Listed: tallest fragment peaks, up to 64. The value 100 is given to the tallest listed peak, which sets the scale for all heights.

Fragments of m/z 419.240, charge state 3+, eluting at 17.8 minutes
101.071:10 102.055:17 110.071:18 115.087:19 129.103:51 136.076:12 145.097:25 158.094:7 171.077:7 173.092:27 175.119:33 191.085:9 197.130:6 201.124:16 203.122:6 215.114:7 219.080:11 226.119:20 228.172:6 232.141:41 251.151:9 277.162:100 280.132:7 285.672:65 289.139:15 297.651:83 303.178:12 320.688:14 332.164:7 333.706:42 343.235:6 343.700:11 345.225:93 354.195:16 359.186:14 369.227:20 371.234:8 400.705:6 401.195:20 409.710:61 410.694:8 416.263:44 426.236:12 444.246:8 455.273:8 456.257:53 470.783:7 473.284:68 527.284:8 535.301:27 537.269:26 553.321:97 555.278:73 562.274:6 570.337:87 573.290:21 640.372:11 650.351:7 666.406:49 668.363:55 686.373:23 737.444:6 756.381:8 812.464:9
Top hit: ESVKEIPQLGR - confident
Modified residues: none | Molecular formula: C54H94N16O18 | Backbone bonds with an ion: 8 of 10 | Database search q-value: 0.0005 | Precursor neutral mass: 1254.698 Da | Peptide ends: one end was not made by the enzyme | Residues whose order the peaks leave open: E1-V3
Ion assignments:
mz,ion
101.071,Q immonium
102.055,a1
158.094,y1-NH3
175.119,y1
215.114,y2-NH3
226.119,internal PQ
228.172,internal VK
232.141,y2
277.162,y5-NH3 2+
285.672,y5 2+
345.225,y3
426.236,b4-H2O
444.246,b4
455.273,y4-H2O
456.257,y4-NH3
470.783,y8 2+
473.284,y4
555.278,b5-H2O
570.337,y5
573.290,b5
668.363,b6-H2O
686.373,b6
812.464,y7

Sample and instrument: Species in the dataset: Nitratidesulfovibrio vulgaris str. Hildenborough and Methanococcus maripaludis S2. Conditions of this sample: treatment: monoculture; material: whole cells; medium: CCMA medium, anaerobic, 37 °C; time: stationary phase. Protease for the digest: trypsin. These are HCD spectra acquired on Orbitrap Exploris 480.